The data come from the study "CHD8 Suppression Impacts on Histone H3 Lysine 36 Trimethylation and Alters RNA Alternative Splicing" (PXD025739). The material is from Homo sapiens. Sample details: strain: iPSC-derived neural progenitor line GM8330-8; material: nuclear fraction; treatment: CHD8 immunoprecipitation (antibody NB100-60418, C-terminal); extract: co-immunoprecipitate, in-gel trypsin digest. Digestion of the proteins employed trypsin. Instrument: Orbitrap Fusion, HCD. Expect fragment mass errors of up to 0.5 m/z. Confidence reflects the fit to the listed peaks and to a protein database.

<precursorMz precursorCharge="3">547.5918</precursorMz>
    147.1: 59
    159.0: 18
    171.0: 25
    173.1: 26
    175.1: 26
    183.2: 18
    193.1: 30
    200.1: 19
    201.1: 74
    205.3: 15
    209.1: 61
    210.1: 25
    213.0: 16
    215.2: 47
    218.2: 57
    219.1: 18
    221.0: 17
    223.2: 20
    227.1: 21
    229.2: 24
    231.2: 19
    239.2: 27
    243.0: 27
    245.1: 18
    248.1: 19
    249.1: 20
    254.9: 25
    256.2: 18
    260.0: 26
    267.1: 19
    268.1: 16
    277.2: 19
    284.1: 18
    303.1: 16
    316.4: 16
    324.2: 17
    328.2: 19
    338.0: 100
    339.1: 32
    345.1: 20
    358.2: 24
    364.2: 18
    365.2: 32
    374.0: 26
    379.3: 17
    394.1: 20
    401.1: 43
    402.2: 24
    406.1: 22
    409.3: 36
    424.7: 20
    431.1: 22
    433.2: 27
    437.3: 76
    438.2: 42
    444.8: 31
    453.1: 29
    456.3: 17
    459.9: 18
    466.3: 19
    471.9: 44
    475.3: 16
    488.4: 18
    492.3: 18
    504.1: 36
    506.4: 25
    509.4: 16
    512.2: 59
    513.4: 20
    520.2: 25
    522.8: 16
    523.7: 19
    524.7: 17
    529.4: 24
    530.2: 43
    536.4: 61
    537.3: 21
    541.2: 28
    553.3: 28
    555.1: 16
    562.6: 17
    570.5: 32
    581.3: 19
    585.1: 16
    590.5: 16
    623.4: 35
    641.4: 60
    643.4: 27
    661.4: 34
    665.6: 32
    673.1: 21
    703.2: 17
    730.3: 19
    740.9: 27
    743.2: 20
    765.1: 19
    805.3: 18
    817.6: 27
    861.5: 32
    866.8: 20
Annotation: y1 147.1; y2 218.2; y3 365.2; y4 512.2; y5 641.4; y7 861.5; y9++ 553.3; b2 209.1; b4 437.3; b5 536.4; y2-H2O 200.1; y4 isotope 513.4; b5 isotope 537.3
Interpretation: AHQ[Deamidated]VVEDGYEFFAK
Confidence: 95%
Not ruled out: none found
Chemical formula: C76H105N17O24; Calculated monoisotopic mass: 1639.7518 Da; Precursor mass error: +1.1 ppm; Matched intensity: 21%; Bonds covered: 9 of 13; Measured neutral mass: 1639.754 Da